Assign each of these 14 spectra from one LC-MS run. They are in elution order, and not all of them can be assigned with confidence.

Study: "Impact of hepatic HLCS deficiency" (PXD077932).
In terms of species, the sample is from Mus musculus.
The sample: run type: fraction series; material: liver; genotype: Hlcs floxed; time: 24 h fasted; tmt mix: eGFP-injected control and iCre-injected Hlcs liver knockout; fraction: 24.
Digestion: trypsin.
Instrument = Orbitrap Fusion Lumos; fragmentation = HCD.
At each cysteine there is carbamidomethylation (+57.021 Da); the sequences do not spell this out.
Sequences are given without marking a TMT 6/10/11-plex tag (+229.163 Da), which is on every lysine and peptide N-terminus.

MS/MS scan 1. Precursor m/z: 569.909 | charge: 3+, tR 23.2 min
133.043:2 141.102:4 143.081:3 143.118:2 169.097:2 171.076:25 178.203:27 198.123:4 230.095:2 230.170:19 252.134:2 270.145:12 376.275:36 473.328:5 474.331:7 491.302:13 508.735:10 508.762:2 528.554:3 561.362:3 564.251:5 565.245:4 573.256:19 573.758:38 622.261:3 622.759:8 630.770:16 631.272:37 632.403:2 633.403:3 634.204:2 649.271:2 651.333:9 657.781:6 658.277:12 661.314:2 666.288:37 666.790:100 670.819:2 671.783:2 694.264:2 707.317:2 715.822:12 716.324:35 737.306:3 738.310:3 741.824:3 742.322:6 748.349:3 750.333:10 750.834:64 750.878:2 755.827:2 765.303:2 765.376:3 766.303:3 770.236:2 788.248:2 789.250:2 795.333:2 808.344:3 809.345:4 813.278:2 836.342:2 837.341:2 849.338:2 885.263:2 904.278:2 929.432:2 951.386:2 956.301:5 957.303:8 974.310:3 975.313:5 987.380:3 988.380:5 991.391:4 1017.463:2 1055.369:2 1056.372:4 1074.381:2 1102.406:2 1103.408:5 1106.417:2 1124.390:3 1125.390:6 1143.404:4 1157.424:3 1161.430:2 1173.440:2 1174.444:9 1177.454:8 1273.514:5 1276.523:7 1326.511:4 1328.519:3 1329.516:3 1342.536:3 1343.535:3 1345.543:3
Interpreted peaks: nothing assigned
Best match: unidentified
Measured neutral mass: 1706.705 Da

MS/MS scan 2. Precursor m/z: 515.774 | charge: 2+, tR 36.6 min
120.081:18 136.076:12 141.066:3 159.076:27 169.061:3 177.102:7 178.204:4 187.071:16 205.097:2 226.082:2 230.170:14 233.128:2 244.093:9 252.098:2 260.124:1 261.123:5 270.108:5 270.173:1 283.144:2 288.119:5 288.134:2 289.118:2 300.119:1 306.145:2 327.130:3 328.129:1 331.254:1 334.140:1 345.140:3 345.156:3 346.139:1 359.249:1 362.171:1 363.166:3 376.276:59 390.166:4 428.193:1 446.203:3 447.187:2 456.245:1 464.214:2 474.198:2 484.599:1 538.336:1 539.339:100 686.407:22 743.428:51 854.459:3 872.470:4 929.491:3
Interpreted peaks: nothing assigned
Best match: none found
Measured neutral mass: 1029.533 Da

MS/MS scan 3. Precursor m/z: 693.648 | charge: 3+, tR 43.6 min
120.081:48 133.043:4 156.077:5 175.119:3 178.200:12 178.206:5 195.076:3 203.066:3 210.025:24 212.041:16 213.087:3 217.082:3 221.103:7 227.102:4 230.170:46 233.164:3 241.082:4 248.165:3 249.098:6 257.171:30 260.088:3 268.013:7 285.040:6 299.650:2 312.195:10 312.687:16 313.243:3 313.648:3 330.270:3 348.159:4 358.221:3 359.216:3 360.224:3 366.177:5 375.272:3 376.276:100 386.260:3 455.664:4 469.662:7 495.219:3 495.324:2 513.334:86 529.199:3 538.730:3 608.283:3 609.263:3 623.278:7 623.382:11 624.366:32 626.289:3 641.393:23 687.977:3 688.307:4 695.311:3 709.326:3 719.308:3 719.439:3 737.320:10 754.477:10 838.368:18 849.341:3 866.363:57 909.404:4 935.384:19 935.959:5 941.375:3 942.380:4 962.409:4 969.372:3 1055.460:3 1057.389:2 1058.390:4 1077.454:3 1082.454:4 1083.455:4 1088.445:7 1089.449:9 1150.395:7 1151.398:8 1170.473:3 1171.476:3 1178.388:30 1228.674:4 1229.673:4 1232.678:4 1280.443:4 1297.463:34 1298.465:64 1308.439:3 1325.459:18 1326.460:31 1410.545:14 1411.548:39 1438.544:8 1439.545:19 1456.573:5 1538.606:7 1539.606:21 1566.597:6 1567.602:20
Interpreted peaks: nothing assigned
Best match: no confident match
Measured neutral mass: 2077.922 Da

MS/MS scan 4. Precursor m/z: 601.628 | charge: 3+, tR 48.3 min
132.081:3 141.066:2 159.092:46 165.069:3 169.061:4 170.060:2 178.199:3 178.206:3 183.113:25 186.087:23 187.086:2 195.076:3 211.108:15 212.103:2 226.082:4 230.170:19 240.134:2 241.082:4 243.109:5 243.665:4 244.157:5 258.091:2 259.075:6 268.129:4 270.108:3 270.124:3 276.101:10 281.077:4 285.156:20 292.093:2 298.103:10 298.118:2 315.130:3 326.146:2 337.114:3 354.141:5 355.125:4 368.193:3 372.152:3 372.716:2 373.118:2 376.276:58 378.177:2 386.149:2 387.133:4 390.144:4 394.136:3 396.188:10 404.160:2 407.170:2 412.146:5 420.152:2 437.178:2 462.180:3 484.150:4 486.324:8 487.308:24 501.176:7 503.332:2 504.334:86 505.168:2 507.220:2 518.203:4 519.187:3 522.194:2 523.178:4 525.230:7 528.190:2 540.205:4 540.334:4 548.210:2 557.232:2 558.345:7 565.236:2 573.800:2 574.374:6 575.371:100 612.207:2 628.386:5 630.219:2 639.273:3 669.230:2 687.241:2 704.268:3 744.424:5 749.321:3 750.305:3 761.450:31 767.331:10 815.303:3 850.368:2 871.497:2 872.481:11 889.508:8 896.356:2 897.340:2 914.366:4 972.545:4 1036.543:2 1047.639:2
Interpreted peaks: nothing assigned
Best match: unidentified
Measured neutral mass: 1801.862 Da

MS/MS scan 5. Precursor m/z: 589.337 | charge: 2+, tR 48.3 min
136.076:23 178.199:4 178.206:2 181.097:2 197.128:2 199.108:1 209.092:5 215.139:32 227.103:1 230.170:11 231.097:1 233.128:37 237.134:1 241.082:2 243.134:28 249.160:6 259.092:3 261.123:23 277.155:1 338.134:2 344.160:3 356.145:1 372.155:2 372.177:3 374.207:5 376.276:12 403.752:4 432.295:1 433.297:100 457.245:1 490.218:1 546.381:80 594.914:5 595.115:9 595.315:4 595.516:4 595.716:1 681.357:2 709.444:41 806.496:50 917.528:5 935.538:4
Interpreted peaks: nothing assigned
Best match: unknown
Measured neutral mass: 1176.659 Da

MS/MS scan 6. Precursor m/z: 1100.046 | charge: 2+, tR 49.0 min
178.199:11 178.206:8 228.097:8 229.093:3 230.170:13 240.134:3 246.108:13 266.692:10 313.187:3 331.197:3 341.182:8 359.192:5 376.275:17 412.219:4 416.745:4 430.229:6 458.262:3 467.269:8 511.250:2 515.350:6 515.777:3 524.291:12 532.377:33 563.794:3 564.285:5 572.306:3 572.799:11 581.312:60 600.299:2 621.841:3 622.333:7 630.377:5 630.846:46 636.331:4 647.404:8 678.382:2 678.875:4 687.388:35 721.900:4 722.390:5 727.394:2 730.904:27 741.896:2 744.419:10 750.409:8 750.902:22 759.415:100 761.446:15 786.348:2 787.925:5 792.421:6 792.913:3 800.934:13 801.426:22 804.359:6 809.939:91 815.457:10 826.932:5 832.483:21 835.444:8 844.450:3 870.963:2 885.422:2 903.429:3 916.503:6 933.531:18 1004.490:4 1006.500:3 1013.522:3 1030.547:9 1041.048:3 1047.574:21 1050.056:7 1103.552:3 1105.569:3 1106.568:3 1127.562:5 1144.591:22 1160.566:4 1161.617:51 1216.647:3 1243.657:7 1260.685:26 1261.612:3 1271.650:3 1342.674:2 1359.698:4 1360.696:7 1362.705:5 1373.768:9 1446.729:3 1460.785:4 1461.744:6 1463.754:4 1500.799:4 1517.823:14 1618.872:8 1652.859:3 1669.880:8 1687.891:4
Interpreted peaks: nothing assigned
Best match: no confident match
Measured neutral mass: 2198.077 Da

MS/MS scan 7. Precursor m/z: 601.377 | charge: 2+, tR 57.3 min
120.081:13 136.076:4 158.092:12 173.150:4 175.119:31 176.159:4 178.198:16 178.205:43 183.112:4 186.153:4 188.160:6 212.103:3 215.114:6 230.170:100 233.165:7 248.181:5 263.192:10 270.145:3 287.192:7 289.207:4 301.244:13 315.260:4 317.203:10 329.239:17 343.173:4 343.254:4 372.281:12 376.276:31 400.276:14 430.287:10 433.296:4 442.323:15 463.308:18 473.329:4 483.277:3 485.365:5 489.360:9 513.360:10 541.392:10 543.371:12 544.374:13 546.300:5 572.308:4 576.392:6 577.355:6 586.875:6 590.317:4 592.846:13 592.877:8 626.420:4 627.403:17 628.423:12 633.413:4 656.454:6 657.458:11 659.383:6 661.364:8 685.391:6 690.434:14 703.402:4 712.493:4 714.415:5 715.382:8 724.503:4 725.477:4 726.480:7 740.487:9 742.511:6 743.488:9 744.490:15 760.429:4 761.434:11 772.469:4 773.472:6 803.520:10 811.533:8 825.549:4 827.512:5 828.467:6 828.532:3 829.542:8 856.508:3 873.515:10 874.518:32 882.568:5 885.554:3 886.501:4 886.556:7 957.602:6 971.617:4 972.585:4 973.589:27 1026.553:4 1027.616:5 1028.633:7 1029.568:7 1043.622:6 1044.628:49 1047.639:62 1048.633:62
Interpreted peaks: 158.092 (y1-NH3), 175.119 (y1), 230.170 (whole tag), 289.207 (a1), 317.203 (b1), 343.173 (y3-NH3), 430.287 (b2), 543.371 (b3), 546.300 (y5), 656.454 (b4), 659.383 (y6), 725.477 (b5-H2O), 743.488 (b5), 772.469 (y7), 885.554 (y8)
Best match: SLLLSVNAR
Estimated probability: 0.80
Measured neutral mass: 1200.739 Da
Another precursor seems to contribute: GLINLSK/2 at m/z 601.90, with 376.276 (y1), 400.276 (b2), 463.308 (y2), 513.360 (b3), 576.392 (y3), 627.403 (b4), 690.434 (y4), 740.487 (b5), 803.520 (y5)

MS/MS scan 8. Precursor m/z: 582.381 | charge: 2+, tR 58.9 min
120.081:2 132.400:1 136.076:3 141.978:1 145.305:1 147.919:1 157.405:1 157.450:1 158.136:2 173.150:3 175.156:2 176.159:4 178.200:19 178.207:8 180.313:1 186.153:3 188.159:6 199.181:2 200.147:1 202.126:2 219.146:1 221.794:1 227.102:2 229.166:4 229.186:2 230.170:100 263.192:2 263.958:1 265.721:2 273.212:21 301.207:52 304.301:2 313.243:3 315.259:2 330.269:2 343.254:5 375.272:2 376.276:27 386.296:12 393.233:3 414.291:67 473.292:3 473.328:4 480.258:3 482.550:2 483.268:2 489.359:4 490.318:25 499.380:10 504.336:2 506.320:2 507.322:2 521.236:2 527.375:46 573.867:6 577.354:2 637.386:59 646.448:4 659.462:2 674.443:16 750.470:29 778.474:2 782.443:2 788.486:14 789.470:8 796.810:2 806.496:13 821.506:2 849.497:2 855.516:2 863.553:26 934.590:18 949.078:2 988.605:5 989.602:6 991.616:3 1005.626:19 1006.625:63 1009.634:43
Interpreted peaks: nothing assigned
Best match: not identified
Measured neutral mass: 1162.747 Da

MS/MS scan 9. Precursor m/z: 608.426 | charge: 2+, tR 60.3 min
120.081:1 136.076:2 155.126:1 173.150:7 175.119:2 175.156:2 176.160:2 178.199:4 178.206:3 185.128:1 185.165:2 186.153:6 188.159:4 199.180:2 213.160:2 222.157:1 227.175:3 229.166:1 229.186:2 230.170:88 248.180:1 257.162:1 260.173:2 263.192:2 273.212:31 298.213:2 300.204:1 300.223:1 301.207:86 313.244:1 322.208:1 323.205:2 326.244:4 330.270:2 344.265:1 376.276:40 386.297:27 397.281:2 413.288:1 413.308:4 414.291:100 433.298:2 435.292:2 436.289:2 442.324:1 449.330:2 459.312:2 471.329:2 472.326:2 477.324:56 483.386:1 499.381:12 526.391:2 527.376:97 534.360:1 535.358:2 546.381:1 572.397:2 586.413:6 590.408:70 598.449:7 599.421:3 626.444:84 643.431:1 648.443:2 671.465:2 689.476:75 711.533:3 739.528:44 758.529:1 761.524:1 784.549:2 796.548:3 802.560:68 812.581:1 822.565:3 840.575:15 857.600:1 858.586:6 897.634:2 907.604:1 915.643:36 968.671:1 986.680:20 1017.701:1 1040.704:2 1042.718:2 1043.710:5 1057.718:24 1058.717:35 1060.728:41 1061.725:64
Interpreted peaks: nothing assigned
Best match: not identified
Measured neutral mass: 1214.837 Da

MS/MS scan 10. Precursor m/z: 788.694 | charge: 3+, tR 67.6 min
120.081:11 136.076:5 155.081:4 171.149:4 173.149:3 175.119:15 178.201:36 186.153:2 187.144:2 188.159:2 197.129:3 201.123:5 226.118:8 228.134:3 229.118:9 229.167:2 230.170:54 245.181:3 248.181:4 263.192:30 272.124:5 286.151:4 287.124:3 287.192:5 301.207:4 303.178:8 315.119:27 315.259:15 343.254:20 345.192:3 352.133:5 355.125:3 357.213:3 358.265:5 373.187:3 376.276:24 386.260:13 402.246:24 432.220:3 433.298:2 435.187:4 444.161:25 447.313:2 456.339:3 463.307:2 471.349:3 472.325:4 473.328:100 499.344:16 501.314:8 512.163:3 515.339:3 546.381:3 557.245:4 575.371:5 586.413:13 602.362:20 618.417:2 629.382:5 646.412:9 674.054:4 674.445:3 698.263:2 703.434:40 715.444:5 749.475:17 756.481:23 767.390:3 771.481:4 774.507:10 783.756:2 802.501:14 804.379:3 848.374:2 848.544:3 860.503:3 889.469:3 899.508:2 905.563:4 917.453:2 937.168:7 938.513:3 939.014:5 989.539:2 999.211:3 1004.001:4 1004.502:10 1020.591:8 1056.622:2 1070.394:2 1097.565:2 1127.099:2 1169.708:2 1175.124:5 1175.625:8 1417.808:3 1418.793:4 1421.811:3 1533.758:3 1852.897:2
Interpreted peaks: nothing assigned
Best match: no reliable match
Measured neutral mass: 2363.060 Da

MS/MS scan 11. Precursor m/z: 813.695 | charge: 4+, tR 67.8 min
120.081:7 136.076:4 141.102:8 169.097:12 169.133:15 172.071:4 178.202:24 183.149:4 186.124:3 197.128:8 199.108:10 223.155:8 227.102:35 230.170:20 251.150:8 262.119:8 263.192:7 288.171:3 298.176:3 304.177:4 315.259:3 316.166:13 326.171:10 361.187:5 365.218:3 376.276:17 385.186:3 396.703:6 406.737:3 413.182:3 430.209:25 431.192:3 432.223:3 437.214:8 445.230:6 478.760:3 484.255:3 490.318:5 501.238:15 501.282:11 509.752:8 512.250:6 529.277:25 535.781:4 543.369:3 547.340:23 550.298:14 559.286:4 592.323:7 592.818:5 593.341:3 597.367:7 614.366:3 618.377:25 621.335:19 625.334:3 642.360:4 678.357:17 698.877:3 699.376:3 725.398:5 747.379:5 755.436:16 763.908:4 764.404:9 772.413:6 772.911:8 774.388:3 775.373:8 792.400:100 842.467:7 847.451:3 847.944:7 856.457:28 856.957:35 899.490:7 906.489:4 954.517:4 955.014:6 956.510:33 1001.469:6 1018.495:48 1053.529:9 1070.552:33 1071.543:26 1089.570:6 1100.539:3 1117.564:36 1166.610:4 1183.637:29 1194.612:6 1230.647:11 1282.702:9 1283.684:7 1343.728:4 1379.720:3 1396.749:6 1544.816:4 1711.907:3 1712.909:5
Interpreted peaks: nothing assigned
Best match: no peptide assigned
Measured neutral mass: 3250.751 Da

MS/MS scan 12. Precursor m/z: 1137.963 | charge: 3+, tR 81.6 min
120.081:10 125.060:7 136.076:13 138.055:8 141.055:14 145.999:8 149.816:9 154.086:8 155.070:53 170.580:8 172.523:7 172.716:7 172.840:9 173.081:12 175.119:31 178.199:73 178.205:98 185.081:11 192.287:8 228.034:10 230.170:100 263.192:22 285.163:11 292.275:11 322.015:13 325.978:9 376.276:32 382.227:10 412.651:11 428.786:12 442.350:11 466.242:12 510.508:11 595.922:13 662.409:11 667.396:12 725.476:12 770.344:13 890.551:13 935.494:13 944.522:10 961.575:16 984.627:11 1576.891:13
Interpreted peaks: nothing assigned
Best match: no confident match
Measured neutral mass: 3410.867 Da

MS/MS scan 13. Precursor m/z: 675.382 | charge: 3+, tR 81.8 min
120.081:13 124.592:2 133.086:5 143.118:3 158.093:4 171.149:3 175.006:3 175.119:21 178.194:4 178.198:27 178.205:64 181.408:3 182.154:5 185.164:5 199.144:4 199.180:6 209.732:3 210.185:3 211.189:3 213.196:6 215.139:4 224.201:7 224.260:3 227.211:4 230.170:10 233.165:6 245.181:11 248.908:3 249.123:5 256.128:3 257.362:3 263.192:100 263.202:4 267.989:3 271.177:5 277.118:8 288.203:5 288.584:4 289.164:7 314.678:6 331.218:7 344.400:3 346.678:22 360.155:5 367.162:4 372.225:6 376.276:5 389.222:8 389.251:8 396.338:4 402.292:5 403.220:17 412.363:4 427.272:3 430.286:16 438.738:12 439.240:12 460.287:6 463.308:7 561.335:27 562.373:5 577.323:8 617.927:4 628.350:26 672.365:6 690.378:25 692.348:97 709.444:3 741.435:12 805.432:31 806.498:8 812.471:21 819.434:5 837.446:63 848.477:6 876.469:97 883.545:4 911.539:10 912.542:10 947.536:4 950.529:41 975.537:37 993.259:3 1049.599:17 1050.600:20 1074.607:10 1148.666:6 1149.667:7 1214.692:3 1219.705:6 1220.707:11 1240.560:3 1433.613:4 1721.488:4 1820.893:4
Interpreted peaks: 120.081 (imm. F), 158.093 (y1-NH3), 171.149 (int VV-CO), 175.119 (y1), 199.144 (int VV), 215.139 (int TL), 230.170 (whole tag), 249.123 (int FE-CO), 271.177 (y2-NH3), 277.118 (int FE), 288.203 (y2), 331.218 (b1), 372.225 (y3-NH3), 389.251 (y3), 402.292 (a2), 430.286 (b2), 460.287 (y4), 561.335 (y5), 577.323 (b3), 628.350 (b4-CH4SO), 672.365 (y6-H2O), 690.378 (y6), 692.348 (b4), 741.435 (b5-CH4SO), 805.432 (b5), 812.471 (b6-CH4SO), 819.434 (y7-H2O), 837.446 (y7), 848.477 (a6), 876.469 (b6), 911.539 (b7-CH4SO), 912.542 (b7-CH4SO M+1), 947.536 (a7), 950.529 (y8), 975.537 (b7), 1049.599 (y9), 1050.600 (y9 M+1), 1074.607 (b8), 1148.666 (y10), 1149.667 (y10 M+1), 1219.705 (y11)
Best match: TVM(+15.99)DLAVVLFETATLR
Estimated probability: 0.99
Intensity explained: 61%
Protein match: Endoplasmin (Hsp90b1, P08113)
Measured neutral mass: 2023.124 Da

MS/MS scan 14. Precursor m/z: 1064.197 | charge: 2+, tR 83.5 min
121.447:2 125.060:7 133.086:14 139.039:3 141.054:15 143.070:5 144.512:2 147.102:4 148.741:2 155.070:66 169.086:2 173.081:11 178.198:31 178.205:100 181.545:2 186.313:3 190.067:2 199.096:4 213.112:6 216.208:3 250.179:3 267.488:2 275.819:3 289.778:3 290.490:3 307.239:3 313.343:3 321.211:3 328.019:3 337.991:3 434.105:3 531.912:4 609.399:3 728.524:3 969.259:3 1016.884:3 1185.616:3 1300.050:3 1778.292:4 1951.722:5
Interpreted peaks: nothing assigned
Best match: no confident match
Measured neutral mass: 2126.379 Da